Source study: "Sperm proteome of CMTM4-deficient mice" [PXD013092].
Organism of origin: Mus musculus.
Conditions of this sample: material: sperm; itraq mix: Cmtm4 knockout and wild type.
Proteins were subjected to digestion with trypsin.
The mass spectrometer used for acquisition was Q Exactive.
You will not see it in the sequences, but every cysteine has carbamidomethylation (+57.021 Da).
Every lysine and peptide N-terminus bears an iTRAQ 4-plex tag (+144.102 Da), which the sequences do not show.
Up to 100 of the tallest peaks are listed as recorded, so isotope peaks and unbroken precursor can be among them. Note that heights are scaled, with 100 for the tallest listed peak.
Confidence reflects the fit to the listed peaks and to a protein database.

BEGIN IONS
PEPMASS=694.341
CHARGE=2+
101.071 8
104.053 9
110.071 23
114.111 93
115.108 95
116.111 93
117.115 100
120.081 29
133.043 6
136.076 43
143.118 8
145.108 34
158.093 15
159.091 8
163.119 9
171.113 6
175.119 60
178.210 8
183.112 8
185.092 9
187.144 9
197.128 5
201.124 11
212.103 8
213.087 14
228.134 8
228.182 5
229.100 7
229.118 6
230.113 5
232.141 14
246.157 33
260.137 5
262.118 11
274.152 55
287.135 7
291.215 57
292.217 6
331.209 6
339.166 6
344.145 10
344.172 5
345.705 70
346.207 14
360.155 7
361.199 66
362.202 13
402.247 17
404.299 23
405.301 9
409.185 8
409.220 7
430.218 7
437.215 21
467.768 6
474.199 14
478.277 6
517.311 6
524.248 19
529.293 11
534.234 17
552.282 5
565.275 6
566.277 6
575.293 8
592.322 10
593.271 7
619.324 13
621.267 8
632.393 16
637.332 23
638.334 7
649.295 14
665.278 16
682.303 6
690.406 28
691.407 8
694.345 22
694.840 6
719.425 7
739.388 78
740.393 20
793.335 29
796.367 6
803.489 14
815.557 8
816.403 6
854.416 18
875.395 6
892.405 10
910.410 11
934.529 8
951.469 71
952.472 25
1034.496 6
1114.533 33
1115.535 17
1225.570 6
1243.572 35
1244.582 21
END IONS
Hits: {"EYPDFNFVGR": 0.99}
Modifications: only the fixed ones
Formula: C62[13C]3H90N15[15N]O18
Matched intensity: 55%
Bond coverage: 9 of 9
Protein match: KH domain-containing RNA-binding protein QKI (Qki, Q9QYS9)
Species: Mus musculus
Measured neutral mass: 1386.667 Da
Ions assigned:
tag reporter: 114.111
tag reporter: 115.108
tag reporter: 116.111
tag reporter: 117.115
imm. F: 120.081
imm. Y: 136.076
tag ion: 145.108
y1-NH3: 158.093
y1: 175.119
y2: 232.141
a1: 246.157
b1: 274.152
y3: 331.209
PDF internal: 360.155
FNF internal: 409.185
a2: 409.220
b2: 437.215
PDFN internal: 474.199
y4: 478.277
y5-NH3: 575.293
y5: 592.322
PDFNF internal: 621.267
b4: 649.295
p(2+): 694.345
y6: 739.388
y6+i: 740.393
b5: 796.367
y7: 854.416
b6: 910.410
y8: 951.469
y8+i: 952.472
y9: 1114.533
y9+i: 1115.535